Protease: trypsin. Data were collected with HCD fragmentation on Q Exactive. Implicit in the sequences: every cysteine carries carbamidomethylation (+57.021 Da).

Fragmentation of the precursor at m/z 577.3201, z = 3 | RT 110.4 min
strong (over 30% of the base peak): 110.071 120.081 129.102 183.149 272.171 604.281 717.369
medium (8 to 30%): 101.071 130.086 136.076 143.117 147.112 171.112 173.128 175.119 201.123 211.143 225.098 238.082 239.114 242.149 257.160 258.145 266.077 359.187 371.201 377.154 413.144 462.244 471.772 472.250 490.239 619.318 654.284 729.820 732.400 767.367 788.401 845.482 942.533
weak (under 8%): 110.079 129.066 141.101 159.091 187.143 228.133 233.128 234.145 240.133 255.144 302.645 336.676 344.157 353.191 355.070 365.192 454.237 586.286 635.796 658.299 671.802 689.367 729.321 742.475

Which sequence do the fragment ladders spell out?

With a charge of 3+, the precursor at m/z 577.3201 amounts to 1728.938 Da as a neutral molecule.

Here is the y series, read from the C-terminus and starting from water plus a proton (19.018):
y1 147.112: +128.094 = K
y2 234.145: +87.033 = S
y3 371.201: +137.056 = H
y4 472.250: +101.049 = T
y5 619.318: +147.068 = F
y6 732.400: +113.082 = L/I
y7 845.482: +113.082 = L/I
y8 942.533: +97.051 = P
Last y ion to MH+: 787.41 = unidentified residues

b series, reading in from the N-terminus, initial value a proton (1.007):
b ion 377.154: +376.147 = unidentified residues
b ion 490.239: +113.085 = L/I
b ion 604.281: +114.042 = N
b ion 717.369: +113.088 = L/I
b ion 788.401: +71.032 = A

The steps fix (376.147 Da)LNLAPLLFTHSK, where a mass stands for residues that they leave open. I and L are not distinguished.

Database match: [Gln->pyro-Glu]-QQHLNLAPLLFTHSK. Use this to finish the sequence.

[Gln->pyro-Glu]-QQH accounts for the 376.147 gap (calc. 376.150).
Whole peptide: calculated 1728.931 Da, measured 1728.938.

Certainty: almost certain
Annotated peaks:
mz,ion
101.071,imm. Q
110.071,imm. H
120.081,imm. F
129.102,y1-H2O+
130.086,y1-NH3+
147.112,y1+
183.149,int(PL-CO)
211.143,int(PL)
225.098,int(HS)
228.133,int(LN)
234.145,y2+
239.114,int(TH)
302.645,b5++
353.191,y3-H2O+
359.187,b6++
365.192,int(HLN)
371.201,y3+
377.154,b3+
454.237,y4-H2O+
462.244,a4+
471.772,y8++
472.250,y4+
490.239,b4+
604.281,b5+
619.318,y5+
689.367,a6+
717.369,b6+
732.400,y6+
788.401,b7+
845.482,y7+
942.533,y8+